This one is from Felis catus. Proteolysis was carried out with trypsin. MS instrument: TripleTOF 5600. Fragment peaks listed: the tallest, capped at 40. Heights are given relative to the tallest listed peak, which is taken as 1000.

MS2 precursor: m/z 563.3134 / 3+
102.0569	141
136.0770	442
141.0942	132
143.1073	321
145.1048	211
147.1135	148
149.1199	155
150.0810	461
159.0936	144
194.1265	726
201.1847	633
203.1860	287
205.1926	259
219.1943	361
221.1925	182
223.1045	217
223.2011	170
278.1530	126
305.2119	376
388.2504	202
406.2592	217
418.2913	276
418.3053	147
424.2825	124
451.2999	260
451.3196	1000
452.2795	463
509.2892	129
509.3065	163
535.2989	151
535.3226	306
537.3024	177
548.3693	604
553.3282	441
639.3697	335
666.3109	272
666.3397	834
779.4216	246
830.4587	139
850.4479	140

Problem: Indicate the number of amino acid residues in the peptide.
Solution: Number of residues: 10.

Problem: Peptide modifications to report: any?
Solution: Yes - an iTRAQ 8-plex tag on the N-terminus and an iTRAQ 8-plex tag on K10.

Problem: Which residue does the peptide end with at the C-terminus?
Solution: Lysine [K].

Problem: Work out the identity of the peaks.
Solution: 451.3196 = y1 | 639.3697 = y3 | 406.2592 = b1 | 537.3024 = b2 | 666.3397 = b3 | 779.4216 = b4 | 850.4479 = b5 | 509.3065 = a2 | 305.2119 = tag ion

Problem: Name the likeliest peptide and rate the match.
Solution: [iTRAQ8plex]-TMELAAQGMK[iTRAQ8plex]
Confidence in the match: high, 99%